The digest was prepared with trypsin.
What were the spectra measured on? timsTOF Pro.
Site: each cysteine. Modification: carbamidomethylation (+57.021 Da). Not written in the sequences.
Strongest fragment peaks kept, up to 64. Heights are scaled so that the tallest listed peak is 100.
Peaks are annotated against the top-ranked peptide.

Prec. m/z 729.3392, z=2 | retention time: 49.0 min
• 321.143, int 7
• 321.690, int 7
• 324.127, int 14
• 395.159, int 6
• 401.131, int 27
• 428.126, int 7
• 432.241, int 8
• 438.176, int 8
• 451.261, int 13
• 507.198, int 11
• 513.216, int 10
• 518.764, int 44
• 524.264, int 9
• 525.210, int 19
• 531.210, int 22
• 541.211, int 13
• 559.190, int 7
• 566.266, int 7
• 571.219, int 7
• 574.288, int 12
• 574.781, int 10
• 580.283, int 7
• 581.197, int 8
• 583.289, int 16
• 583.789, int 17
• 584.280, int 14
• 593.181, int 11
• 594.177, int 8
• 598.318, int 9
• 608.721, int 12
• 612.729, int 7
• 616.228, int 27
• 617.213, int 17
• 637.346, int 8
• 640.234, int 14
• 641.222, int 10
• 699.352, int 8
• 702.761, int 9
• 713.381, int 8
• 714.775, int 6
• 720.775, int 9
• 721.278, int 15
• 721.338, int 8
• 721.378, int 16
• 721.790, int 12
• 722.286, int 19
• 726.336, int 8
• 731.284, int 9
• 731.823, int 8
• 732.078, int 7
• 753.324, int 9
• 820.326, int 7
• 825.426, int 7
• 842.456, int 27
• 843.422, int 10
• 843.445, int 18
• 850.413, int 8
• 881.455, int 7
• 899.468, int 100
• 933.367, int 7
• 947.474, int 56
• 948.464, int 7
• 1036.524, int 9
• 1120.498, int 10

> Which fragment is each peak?
  451.261 y3
  899.468 y7
  1036.524 y8
  518.764 y8 2+
  583.289 y9 2+
  616.228 b5
  1120.498 b9
  825.426 y6-NH3
  324.127 int. EHG
  583.789 y9 2+ isotope

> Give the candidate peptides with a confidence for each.
YEEHGPFFLYR, firm, 99%

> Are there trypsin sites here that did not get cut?
Missed cleavages: none.

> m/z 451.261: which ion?
That peak, m/z 451.261, is y3: the last 3 residues (LYR), charge 1+.